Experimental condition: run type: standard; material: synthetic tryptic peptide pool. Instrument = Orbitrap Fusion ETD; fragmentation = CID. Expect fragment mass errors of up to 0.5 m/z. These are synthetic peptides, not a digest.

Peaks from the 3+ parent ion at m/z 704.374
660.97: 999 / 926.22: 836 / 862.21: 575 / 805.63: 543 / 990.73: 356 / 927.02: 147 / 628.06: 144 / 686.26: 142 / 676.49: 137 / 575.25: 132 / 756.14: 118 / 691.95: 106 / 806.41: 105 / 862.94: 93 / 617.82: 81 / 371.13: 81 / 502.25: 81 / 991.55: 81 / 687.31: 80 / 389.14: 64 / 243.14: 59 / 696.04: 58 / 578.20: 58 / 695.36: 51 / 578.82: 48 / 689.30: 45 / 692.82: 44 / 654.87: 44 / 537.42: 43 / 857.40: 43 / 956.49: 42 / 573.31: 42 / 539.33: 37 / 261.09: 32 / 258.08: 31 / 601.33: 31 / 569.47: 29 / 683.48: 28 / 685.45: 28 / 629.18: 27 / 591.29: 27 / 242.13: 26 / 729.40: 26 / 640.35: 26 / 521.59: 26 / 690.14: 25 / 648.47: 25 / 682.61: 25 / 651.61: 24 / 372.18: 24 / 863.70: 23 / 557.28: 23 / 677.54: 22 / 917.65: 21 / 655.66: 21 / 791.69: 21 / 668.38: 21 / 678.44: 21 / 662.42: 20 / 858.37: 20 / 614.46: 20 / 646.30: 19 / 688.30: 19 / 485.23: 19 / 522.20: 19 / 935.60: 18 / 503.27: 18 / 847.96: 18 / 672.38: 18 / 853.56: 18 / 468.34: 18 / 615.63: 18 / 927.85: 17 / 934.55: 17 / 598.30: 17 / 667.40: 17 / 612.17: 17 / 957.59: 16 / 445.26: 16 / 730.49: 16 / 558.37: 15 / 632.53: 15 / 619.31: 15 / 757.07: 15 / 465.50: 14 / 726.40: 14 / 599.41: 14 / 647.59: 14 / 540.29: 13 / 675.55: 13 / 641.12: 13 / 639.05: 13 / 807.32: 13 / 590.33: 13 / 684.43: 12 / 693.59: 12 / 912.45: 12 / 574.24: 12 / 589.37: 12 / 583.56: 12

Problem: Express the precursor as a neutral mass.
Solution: Applying (m/z − 1.00728) × 3 yields 2110.100 Da.

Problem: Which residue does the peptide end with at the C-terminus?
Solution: L/I = leucine or isoleucine.

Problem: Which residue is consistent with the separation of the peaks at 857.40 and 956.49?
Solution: Observed 99.09, residue mass 99.07, matched to valine (V).

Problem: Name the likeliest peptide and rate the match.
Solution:
1) DHVEPDHVLIVQQVLQEL (almost certain)

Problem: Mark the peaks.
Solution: 243.14: y_2-H2O, 261.09: y_2, 371.13: y_3-H2O, 389.14: y_3, 502.25: y_4, 503.27: y_4 iso1, 575.25: b_15^3, 601.33: y_5, 617.82: b_16^3, 628.06: b_11^2, 660.97: b_17^3, 691.95: b_12^2, 729.40: y_6, 730.49: y_6 iso1, 756.14: b_13^2, 805.63: b_14^2, 857.40: y_7, 858.37: y_7 iso1, 862.21: b_15^2, 926.22: b_16^2, 956.49: y_8, 957.59: y_8 iso1, 990.73: b_17^2